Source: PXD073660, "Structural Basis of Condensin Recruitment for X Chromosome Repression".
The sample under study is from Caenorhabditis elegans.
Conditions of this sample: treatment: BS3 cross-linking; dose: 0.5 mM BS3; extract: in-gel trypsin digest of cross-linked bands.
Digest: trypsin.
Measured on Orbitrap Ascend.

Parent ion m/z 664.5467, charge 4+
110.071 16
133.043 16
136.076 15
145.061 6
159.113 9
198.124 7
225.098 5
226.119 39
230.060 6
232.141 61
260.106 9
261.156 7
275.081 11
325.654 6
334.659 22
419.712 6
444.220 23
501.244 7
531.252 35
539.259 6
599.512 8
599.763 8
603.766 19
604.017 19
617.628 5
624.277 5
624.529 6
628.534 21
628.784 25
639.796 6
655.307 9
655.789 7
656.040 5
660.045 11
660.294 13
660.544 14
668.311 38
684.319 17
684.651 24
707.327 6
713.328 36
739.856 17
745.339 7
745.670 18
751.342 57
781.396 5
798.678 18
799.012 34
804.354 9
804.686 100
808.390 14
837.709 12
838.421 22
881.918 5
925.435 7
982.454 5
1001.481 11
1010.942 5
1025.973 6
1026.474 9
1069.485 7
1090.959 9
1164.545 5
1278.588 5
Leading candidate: GSVC[+57.0215]NSSNSFHSLNYYGIHSPDGR
How sure: near certain
Could also be: -
Modifications: carbamidomethylation on C4; Chemical formula: C112H163N35O39S; Theoretical neutral mass: 2654.1568 Da; Matched intensity: 82%; Cleavages seen: 19 of 23
Explained peaks:
ion	m/z
y2	232.14
y4	444.22
y5	531.25
y6	668.31
y6^2	334.66
y7	781.40
y8	838.42
y8^2	419.71
y9	1001.48
y9^2	501.24
y10	1164.55
y11	1278.59
y11^2	639.80
y13^2	739.86
y14^2	808.39
y14^3	539.26
y15^2	881.92
y16^2	925.44
y17^2	982.45
y17^3	655.31
y18^2	1025.97
y18^3	684.32
y19^2	1069.49
y19^3	713.33
y20^3	751.34
y21^3	804.69
y21^4	603.77
y22^3	837.71
y22^4	628.53
b2	145.06
y6-H2O^2	325.65
b3-H2O	226.12
precursor-H2O^4	660.05
precursor-NH3^4	660.29
int(HS)	225.10
int(VC[+57.0215])	260.11
int(C[+57.0215]N)	275.08
imm H	110.07
imm C(cam)	133.04
imm Y	136.08
y21^4 M+1	604.02
y22^4 M+1	628.78
precursor-NH3^4 M+1	660.54
y18^3 M+1	684.65
y18^2 M+1	1026.47